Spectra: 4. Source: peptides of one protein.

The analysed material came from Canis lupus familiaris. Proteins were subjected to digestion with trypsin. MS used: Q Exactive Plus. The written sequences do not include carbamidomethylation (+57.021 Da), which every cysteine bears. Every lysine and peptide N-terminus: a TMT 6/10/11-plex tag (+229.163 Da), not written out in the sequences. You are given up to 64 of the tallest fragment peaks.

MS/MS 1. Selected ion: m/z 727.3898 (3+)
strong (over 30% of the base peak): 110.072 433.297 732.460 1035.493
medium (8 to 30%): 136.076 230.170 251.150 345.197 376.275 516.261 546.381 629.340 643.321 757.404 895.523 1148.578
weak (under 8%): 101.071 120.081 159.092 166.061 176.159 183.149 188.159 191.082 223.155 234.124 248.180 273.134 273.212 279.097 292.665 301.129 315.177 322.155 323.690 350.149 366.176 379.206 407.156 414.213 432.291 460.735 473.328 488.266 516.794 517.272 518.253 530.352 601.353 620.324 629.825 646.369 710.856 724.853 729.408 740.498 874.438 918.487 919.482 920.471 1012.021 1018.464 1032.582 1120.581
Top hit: N[+0.9840]GNLQYDLHYWLGK
How sure: 0.99
Marked peaks: Q immonium = 101.07; H immonium = 110.07; Y immonium = 136.08; W immonium = 159.09; internal-LH-CO = 223.16; cleaved tag = 230.17; internal-LH = 251.15; internal-HY-CO = 273.13; internal-YD = 279.10; internal-HY = 301.13; internal-YW-CO = 322.16; b1+ = 345.20; internal-YW = 350.15; internal-DLH = 366.18; y1+ = 376.28; internal-QYD = 407.16; internal-LHY = 414.21; y2+ = 433.30; a3+ = 488.27; b3+ = 516.26; y6++ = 516.79; y3+ = 546.38; a4+ = 601.35; b4+ = 629.34; b9++ = 643.32; b10++ = 724.85; a5+ = 729.41; y4+ = 732.46; b5+ = 757.40; b12++ = 874.44; y5+ = 895.52; y13++ = 918.49; b6+ = 920.47; b7-NH3+ = 1018.46; y6+ = 1032.58; b7+ = 1035.49; a8+ = 1120.58; b8+ = 1148.58

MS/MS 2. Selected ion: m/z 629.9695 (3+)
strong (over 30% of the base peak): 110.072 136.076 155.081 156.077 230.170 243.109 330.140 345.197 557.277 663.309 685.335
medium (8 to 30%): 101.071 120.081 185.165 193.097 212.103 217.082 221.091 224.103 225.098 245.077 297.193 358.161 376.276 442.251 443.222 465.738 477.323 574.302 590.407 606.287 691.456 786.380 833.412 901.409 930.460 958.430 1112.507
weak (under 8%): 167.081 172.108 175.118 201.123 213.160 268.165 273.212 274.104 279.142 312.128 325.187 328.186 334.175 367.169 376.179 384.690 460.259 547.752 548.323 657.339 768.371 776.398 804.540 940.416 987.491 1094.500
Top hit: DPDQTDGPGLGYLSSH
How sure: 0.99
Marked peaks: Q immonium = 101.07; H immonium = 110.07; Y immonium = 136.08; internal-GP = 155.08; y1+ = 156.08; internal-GY-CO = 193.10; internal-LS = 201.12; internal-GPG = 212.10; internal-TD = 217.08; internal-GY = 221.09; y2-H2O+ = 225.10; cleaved tag = 230.17; y2+ = 243.11; internal-PGL = 268.17; internal-TDG = 274.10; y3-H2O+ = 312.13; internal-GPGL = 325.19; y3+ = 330.14; internal-LGY = 334.18; b1+ = 345.20; b2+ = 442.25; y4+ = 443.22; y9++ = 465.74; b3+ = 557.28; y5+ = 606.29; a4+ = 657.34; y6+ = 663.31; b4+ = 685.34; b5-H2O+ = 768.37; y7+ = 776.40; b5+ = 786.38; y8+ = 833.41; b6+ = 901.41; y9+ = 930.46; b7-H2O+ = 940.42; b7+ = 958.43; y10+ = 987.49; b9-H2O+ = 1094.50; b9+ = 1112.51

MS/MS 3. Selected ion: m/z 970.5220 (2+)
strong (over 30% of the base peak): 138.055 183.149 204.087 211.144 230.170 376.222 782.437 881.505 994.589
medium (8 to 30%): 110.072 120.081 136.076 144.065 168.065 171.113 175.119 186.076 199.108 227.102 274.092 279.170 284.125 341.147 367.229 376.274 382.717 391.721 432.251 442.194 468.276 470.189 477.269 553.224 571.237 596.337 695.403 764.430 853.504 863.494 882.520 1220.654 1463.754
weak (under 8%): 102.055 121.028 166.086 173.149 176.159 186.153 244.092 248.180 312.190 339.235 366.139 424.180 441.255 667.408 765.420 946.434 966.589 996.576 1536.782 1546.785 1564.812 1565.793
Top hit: HTQVSVLPEGGETPLF
How sure: 0.99
Marked peaks: E immonium = 102.06; H immonium = 110.07; F immonium = 120.08; y1+ = 166.09; cleaved tag = 230.17; internal-EGG = 244.09; y2+ = 279.17; internal-PEG = 284.13; internal-TPL = 312.19; a1+ = 339.24; internal-PEGG = 341.15; b1+ = 367.23; y3+ = 376.22; b2+ = 468.28; internal-PEGGE = 470.19; y4+ = 477.27; internal-PEGGET = 571.24; b3+ = 596.34; a4+ = 667.41; b4+ = 695.40; b5-H2O+ = 764.43; b5+ = 782.44; a6+ = 853.50; b6-H2O+ = 863.49; b6+ = 881.51; a7+ = 966.59; b7+ = 994.59; b12+ = 1463.75; b13+ = 1564.81

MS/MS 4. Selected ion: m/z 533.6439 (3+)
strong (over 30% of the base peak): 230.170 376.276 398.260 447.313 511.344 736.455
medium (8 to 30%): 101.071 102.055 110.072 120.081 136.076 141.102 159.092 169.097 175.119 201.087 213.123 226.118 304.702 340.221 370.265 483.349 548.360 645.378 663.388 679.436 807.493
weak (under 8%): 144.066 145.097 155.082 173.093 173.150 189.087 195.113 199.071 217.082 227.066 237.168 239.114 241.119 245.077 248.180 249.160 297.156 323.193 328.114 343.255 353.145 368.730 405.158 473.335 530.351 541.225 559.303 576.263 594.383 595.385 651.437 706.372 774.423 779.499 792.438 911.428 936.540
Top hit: PALPAGAEDTAK
How sure: 0.99
Marked peaks: E immonium = 102.06; internal-PA-CO = 141.10; internal-TA-CO = 145.10; internal-TA-H2O = 155.08; internal-PA = 169.10; internal-TA = 173.09; internal-DT-CO = 189.09; internal-DT-H2O = 199.07; internal-AE = 201.09; internal-DT = 217.08; internal-PAG = 226.12; internal-ED-H2O = 227.07; cleaved tag = 230.17; internal-ED = 245.08; internal-PAGA = 297.16; y4-H2O++ = 323.19; a2+ = 370.27; y1+ = 376.28; b2+ = 398.26; y2+ = 447.31; a3+ = 483.35; b3+ = 511.34; y3-H2O+ = 530.35; internal-PAGAED = 541.23; y3+ = 548.36; y4-H2O+ = 645.38; a5+ = 651.44; y4+ = 663.39; b5+ = 679.44; b6+ = 736.46; y5-H2O+ = 774.42; a7+ = 779.50; y5+ = 792.44; b7+ = 807.49; b8+ = 936.54

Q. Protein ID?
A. Gelsolin (GSN, A0A8I3P0N3).

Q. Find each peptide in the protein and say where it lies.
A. NGNLQYDLHYWLGK (194-207), PALPAGAEDTAK (367-378), HTQVSVLPEGGETPLF (463-478), DPDQTDGPGLGYLSSH (487-502).

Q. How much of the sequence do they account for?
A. 7% (58 of 871 residues).